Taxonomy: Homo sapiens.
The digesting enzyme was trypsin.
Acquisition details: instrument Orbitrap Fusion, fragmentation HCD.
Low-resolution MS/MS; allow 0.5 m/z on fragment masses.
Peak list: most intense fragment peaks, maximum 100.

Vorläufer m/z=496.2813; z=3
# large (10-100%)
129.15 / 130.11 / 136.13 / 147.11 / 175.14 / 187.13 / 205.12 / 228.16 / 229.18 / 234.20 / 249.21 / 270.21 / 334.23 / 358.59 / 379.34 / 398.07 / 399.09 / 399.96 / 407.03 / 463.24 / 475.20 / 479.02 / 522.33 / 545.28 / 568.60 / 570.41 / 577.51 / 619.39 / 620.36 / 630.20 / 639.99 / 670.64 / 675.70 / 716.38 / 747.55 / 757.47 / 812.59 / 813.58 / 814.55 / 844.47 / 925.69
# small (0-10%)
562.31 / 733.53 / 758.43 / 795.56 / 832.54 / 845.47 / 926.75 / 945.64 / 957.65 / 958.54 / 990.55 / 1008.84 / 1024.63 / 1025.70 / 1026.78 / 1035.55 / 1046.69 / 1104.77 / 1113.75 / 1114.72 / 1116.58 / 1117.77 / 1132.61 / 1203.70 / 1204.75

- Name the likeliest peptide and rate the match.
  M[+15.9949]GEEVIPLRVLSK (prob. 99%)

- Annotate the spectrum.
  147.11 = y1, 234.20 = y2, 358.59 = y6++, 812.59 = y7, 407.03 = y7++, 925.69 = y8, 577.51 = y10++, 670.64 = y12++, 205.12 = b2, 334.23 = b3, 463.24 = b4, 562.31 = b5, 129.15 = y1-H2O, 795.56 = y7-NH3, 568.60 = y10-H2O++, 187.13 = b2-H2O, 813.58 = y7 13C, 926.75 = y8 13C

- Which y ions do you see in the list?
  y1, y2, y6, y7, y8, y10 and y12.